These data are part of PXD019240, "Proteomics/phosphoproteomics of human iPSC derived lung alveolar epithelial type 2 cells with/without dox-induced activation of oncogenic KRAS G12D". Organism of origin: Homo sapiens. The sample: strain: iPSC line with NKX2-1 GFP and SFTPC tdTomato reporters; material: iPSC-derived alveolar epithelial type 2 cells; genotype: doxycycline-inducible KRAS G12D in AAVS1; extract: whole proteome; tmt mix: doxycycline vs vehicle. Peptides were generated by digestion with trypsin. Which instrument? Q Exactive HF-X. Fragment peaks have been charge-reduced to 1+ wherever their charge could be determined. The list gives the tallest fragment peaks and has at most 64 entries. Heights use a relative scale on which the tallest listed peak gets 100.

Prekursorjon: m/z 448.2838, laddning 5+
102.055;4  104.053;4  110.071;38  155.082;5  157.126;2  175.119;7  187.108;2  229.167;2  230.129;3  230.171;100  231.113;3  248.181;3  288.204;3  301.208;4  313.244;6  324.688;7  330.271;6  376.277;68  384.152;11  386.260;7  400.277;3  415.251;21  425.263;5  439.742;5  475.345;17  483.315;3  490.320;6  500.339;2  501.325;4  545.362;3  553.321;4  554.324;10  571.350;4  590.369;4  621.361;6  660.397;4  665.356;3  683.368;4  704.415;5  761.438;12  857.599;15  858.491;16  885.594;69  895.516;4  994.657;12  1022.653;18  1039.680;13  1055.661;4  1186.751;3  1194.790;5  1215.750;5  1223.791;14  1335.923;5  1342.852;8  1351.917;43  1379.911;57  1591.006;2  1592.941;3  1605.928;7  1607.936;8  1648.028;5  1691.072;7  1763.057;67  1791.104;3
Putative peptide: (tmt)-ANIK(tmt)HK(tmt)PGGGDVK(tmt)
Confidence: confident
Molecular formula: C89[13C]16H177N23[15N]4O25
Theoretical neutral mass: 2236.3827 Da
Bonds covered: 11 of 12
Protein: Microtubule-associated protein 4 (MAP4, P27816)
Taxon: Homo sapiens
What each peak is:
110.071  imm(H)
155.082  internal-PG
230.171  whole tag
301.208  b(1)
376.277  y(1)
384.152  internal-PGGGD
415.251  b(2)
475.345  y(2)
500.339  a(3)
590.369  y(3)
704.415  y(5)
761.438  y(6)
857.599  a(4)
858.491  y(7)
885.594  b(4)
994.657  a(5)
1022.653  b(5)
1215.750  y(8)
1351.917  a(6)
1379.911  b(6)
1591.006  b(9)
1648.028  b(10)
1763.057  b(11)